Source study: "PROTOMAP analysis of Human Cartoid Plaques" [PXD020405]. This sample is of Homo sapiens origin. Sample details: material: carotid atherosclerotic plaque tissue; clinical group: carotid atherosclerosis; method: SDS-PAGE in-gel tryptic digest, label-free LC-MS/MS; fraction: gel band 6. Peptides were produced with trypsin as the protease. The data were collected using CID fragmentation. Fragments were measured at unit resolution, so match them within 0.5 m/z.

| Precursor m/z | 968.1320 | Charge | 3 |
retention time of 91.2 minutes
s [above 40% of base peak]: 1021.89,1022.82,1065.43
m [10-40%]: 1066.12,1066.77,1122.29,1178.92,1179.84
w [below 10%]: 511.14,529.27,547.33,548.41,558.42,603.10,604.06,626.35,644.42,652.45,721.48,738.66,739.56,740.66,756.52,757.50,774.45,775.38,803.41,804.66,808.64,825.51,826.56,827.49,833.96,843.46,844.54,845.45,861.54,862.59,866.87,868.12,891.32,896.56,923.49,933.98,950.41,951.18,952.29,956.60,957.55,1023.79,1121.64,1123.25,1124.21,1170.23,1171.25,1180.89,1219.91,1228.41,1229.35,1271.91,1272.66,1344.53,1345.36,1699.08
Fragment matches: y10^2+ at 603.10, y11^2+ +V at 652.45, y12^2+ +C(pam) at 739.56, y17^2+ at 1021.89, y18^2+ +S at 1065.43, y19^2+ +L at 1121.64, y20^2+ +N at 1178.92, y21^2+ +V at 1228.41, b8 at 774.45, b9 +S at 861.54, b6-H2O at 529.27, b9-H2O at 843.46, b8 13C at 775.38, b9 13C at 862.59
Top hit: SEGSSVNLSPPLEQC(pam)VPDRGQQYQGR (0.40)
Measured neutral mass: 2901.374 Da